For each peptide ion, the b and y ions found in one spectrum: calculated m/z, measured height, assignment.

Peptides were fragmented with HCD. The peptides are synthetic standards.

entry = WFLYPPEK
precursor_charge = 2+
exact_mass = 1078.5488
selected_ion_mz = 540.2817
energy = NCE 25
746.408 [100] y6,
470.261 [69] y4,
334.155 [50] b2,
633.324 [42] y5,
893.477 [39] y7,
447.239 [17] b3,
447.242 [17] y7²⁺,
373.208 [5] y3,
147.113 [5] y1,
610.302 [3] b4,
804.408 [1] b6
//

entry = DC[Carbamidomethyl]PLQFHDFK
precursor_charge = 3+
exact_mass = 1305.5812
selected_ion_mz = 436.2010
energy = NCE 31
294.181 [100] y2,
693.336 [63] y5,
934.478 [58] y7,
821.394 [53] y6,
516.269 [49] y8²⁺,
147.113 [46] y1,
546.267 [44] y4,
276.065 [41] b2,
409.208 [29] y3,
467.743 [17] y7²⁺,
411.201 [4] y6²⁺,
273.637 [3] y4²⁺
//

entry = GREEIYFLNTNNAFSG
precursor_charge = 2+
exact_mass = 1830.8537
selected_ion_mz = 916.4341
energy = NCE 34
895.431 [100] b7,
1008.515 [91] b8,
748.362 [80] b6,
1122.558 [65] b9,
472.215 [57] b4,
585.299 [48] b5,
761.868 [32] b13²⁺,
1451.691 [24] b12,
163.071 [22] y2,
1337.648 [20] b11,
1223.605 [17] b10,
612.306 [13] b10²⁺,
726.349 [12] b12²⁺,
310.140 [12] y3,
1522.729 [10] b13,
214.130 [8] b2,
504.761 [6] b8²⁺,
669.328 [4] b11²⁺,
343.172 [4] b3,
561.783 [3] b9²⁺
//